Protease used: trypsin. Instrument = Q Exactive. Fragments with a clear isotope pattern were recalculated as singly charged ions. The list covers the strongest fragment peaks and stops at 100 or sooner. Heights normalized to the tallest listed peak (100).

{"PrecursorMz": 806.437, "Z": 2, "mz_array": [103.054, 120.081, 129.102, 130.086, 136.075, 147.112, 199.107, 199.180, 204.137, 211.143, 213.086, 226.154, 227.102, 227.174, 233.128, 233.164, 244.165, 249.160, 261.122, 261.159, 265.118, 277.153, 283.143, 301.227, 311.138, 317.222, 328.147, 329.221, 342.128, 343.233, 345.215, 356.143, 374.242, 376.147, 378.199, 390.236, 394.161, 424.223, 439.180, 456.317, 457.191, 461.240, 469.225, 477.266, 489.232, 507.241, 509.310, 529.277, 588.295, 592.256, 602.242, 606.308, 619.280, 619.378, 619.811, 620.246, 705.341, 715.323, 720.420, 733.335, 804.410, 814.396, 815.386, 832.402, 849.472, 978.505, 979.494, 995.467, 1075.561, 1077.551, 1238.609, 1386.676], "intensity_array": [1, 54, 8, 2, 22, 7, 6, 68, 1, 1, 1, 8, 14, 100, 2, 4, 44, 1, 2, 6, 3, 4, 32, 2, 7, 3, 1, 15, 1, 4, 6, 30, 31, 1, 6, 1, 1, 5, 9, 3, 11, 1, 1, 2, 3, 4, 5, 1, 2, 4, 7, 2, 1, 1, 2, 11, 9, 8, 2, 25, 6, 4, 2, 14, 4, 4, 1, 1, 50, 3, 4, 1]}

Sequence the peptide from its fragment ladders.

Neutral precursor mass: 1610.859 Da, from m/z 806.437 at charge 2+.

y ions: C-terminus first, starting mass water plus a proton (19.018):
y1 147.112: +128.094 = K
y2 244.165: +97.053 = P
y3 343.233: +99.068 = V
y4 456.317: +113.084 = L/I
y5 619.378: +163.061 = Y
y6 720.420: +101.042 = T
y7 849.472: +129.052 = E
y8 978.505: +129.033 = E
y9 1075.561: +97.056 = P
Whole peptide (MH+) minus the last y ion: 536.31 = a stretch of undetermined residues

With a proton (1.007) as the starting point, the b ladder from the N-terminus reads:
b2 227.174: +226.167 = a gap consistent with L/I + L/I
b3 374.242: +147.068 = F

The complement of y 1075.561 lies 163.07 from b 374.242: Y

What the steps support is [gap 226.167]FYPEETYLVPK; they leave the rest open. Leu and Ile weigh the same, so both are written L.

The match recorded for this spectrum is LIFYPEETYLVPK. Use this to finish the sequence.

- LI: calculated 226.168, observed 226.167
Whole peptide: calculated 1610.860 Da, measured 1610.859.

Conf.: almost certain
Fragment annotation: 147.112 = y1; 244.165 = y2; 343.233 = y3; 456.317 = y4; 619.378 = y5; 720.420 = y6; 849.472 = y7; 978.505 = y8; 1075.561 = y9; 619.811 = y10^2+; 227.174 = b2; 374.242 = b3; 129.102 = y1-18; 130.086 = y1-17; 226.154 = y2-18; 529.277 = y9-18^2+; 199.180 = a2; 199.107 = int PE-28; 227.102 = int PE; 233.128 = int YP-28; 233.164 = int IF-28; 249.160 = int YL-28; 261.122 = int YP; 261.159 = int IF; 265.118 = int TY; 277.153 = int YL; 283.143 = int FY-28; 311.138 = int FY; 356.143 = int PEE; 376.147 = int ETY-18; 378.199 = int TYL; 394.161 = int ETY; 424.223 = int IFY; 457.191 = int PEET; 477.266 = int TYLV; 507.241 = int ETYL; 733.335 = int PEETYL; 120.081 = Imm-F; 136.075 = Imm-Y